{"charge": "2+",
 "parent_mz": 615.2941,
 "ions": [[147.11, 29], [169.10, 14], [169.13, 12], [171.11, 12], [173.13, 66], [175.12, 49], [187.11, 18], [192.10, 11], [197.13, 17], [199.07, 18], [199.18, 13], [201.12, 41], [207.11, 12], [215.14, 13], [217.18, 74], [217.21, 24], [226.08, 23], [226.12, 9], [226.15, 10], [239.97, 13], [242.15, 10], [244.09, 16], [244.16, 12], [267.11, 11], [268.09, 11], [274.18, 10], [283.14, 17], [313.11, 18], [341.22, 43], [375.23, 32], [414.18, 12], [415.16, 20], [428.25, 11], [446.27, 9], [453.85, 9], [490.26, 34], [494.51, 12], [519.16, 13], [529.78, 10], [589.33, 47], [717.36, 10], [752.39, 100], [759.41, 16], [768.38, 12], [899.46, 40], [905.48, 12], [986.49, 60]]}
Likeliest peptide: ENSFYVDTVR (secure)
Mods: none
Elemental formula: C54H80N14O19
Calculated monoisotopic mass: 1228.5724 Da
Precursor mass error: +1.0 ppm
Matched intensity: 40%
Bonds covered: 8 of 9
Peak identities:
y1	175.12
b2-H2O	226.08
b2	244.09
y2	274.18
b3-H2O	313.11
y3	375.23
y4	490.26
y5	589.33
y6	752.39
y7	899.46
y8	986.49

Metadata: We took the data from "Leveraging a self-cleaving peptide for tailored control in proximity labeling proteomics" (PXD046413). Sample: Homo sapiens. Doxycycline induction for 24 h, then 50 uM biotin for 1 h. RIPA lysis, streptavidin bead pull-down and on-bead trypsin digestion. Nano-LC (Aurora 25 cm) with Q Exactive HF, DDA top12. Recorded for this sample: material: cells; extract: streptavidin pull-down of biotinylated proteins. The peptides come from proteins digested with trypsin. Instrument = Q Exactive HF. Fragment peaks have been charge-reduced to 1+ wherever their charge could be determined.